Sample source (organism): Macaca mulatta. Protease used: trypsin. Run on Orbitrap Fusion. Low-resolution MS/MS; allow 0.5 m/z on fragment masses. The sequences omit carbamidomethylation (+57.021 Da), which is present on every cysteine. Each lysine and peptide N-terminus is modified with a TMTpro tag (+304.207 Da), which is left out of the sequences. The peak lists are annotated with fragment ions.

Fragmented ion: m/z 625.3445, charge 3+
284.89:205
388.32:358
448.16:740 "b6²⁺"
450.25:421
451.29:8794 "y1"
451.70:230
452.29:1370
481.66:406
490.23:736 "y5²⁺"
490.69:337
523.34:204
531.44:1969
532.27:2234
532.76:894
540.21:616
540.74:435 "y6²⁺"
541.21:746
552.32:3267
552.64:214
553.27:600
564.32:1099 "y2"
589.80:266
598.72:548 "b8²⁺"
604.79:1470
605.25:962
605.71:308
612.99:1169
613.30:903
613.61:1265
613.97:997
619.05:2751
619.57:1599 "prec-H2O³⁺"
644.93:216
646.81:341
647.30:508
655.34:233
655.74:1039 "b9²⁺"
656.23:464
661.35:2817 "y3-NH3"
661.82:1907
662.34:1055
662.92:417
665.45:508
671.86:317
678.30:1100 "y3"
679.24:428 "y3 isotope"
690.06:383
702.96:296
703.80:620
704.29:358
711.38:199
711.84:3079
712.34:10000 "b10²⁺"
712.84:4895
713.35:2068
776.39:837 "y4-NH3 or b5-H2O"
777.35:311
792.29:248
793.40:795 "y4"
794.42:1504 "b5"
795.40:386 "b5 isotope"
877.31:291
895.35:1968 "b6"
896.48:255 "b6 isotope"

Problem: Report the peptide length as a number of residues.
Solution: Length: 11 residues.

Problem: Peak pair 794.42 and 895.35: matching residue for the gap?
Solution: The residue matching the gap of 100.93 is threonine (T), residue mass 101.05.

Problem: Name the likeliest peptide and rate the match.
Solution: SSSDLTWDNLK
Match confidence: 99%